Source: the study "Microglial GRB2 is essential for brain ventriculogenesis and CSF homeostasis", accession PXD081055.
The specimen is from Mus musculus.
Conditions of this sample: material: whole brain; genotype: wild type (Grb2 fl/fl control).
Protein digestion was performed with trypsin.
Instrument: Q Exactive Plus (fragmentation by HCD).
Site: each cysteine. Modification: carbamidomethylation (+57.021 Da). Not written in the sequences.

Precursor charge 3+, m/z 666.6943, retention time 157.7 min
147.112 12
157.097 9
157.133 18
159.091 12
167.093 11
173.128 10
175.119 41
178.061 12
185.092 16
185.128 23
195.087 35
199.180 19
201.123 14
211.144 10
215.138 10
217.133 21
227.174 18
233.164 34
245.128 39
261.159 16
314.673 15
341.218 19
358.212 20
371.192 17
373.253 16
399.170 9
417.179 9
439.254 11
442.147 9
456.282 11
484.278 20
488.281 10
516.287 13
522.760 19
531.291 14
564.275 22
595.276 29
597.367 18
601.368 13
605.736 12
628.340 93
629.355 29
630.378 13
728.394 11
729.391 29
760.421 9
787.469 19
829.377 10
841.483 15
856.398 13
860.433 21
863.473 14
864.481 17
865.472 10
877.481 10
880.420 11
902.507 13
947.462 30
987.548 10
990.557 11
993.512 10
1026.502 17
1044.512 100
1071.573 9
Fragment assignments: 175.119 is y1, 531.291 is y5, 628.340 is y6, 314.673 is y6++, 729.391 is y7, 860.433 is y8, 947.462 is y9, 1044.512 is y10, 522.760 is y10++, 185.128 is b2, 371.192 is b4, 484.278 is b5, 597.367 is b6, 841.483 is b8, 1026.502 is y10-H2O, 157.133 is a2, 456.282 is a5, 157.097 is int PS-CO, 185.092 is int PS, 199.180 is int LL-CO, 211.144 is int LP, 217.133 is int PF-CO, 227.174 is int LL, 233.164 is int FI-CO, 245.128 is int PF, 261.159 is int FI, 358.212 is int LPF, 417.179 is int PSMT, 439.254 is int DLLP
Ranked matches: {"LAADLLPFIPSMTPGEVAR": "almost certain"}
Theoretical neutral mass: 1997.0656 Da
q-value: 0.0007
From protein: FAST kinase domain-containing protein 4 (Tbrg4, Q91YM4)
Measured neutral mass: 1997.061 Da
Order taken from the database: L1-A2, A3-D4, P7-F8, G15-A18